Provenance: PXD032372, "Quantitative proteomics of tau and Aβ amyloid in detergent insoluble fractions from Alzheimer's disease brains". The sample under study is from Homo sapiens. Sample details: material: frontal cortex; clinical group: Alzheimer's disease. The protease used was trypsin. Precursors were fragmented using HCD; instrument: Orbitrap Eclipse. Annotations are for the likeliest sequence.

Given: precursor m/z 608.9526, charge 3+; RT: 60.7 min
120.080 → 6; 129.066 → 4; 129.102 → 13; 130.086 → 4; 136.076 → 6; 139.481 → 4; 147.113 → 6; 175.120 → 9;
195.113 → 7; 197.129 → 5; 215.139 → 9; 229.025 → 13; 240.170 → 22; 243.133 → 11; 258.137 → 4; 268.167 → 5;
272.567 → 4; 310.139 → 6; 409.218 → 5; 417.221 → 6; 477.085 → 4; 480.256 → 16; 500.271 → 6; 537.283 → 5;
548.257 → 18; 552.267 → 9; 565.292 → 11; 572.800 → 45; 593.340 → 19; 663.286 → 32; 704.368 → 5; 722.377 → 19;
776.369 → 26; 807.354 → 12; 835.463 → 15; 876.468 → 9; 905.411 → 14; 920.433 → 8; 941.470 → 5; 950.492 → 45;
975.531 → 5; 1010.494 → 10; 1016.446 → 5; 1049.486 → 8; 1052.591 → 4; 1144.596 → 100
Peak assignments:
175.120	y1
417.221	y3
548.257	y4
663.286	y5
776.369	y6
807.354	b7
905.411	y7
920.433	b8
1049.486	b9
Best match: TDKTMTELEIDMNQR (prob. 99%)
Calculated monoisotopic mass: 1823.8393 Da; Precursor error: -1.8 ppm; Explained intensity: 22%; Cleavages seen: 7 of 14; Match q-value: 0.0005; Taxon: Homo sapiens; Measured neutral mass: 1823.836 Da; Order not shown by the fragments: T1-E7, N13-Q14